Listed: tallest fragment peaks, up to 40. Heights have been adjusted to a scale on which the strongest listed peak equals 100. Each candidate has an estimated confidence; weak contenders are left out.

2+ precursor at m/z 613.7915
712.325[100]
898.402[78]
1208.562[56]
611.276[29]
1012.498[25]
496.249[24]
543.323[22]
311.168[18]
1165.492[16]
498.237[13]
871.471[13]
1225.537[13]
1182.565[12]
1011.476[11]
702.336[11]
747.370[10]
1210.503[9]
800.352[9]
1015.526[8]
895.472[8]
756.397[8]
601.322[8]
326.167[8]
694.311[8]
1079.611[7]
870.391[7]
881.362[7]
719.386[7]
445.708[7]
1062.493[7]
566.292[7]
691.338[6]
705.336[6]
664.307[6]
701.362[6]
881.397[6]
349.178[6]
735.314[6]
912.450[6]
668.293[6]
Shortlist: {"QSIWTDFSSR": 0.99}
PTMs: none
Formula: C54H79N15O18
Matched intensity: 47%
Backbone bonds with an ion: 6 of 9
Protein match: Long-chain fatty acid transport protein 4 (Slc27a4, Q91VE0)
Location: 365-374
Taxon: Mus musculus
Order not fixed by the main ion series: Q1-S2, S8-R10
Fragment annotation:
349.18 → y3
496.25 → y4
611.28 → y5
712.33 → y6
898.40 → y7
1011.48 → y8
694.31 → y6-H2O
881.36 → y7-NH3
311.17 → b3-H2O
498.24 → b4-NH3

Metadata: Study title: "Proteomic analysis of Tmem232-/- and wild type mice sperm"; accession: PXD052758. Organism(s): Mus musculus. Sample details: material: sperm from caudal epididymis; time: 8 weeks old; multiplexed genotypes: Tmem232 knockout and wild type. Peptides were produced with trypsin as the protease. The spectra were recorded on timsTOF Pro. Fragment peaks have been charge-reduced to 1+ wherever their charge could be determined.